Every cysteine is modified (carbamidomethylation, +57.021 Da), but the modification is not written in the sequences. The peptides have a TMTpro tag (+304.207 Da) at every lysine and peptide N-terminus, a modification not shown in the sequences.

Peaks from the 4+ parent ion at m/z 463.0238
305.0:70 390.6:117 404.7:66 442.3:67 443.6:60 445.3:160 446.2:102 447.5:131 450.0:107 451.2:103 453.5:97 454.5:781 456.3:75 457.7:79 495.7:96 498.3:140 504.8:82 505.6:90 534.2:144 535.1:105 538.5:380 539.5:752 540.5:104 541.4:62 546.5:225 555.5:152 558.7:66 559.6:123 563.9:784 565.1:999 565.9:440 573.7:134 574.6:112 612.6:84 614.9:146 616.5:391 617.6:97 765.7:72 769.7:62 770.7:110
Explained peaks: 454.5 b3++ | 546.5 b5-H2O++ | 555.5 b5++ | 498.3 y3 | 612.6 b6++ | 504.8 b4++ | 404.7 b2++ | 769.7 b8++
Proposed sequence: KAVTTNQWHR (confidence 99%)
Formula: C70[13C]14H135N21[15N]4O21; Error: +2.5 ppm; Cleavages seen: 7 of 9; Protein match: SEC23-interacting protein (SEC23IP, Q9Y6Y8); Residues: 372-381; Taxon: Homo sapiens; Order not shown by the fragments: K1-A2, H9-R10

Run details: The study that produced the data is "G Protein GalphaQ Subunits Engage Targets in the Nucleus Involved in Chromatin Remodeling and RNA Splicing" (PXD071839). The sample derives from Homo sapiens. Digest: trypsin. Tandem mass spectra were obtained on Orbitrap Fusion by means of CID fragmentation. Fragment m/z values are accurate only to about 0.5.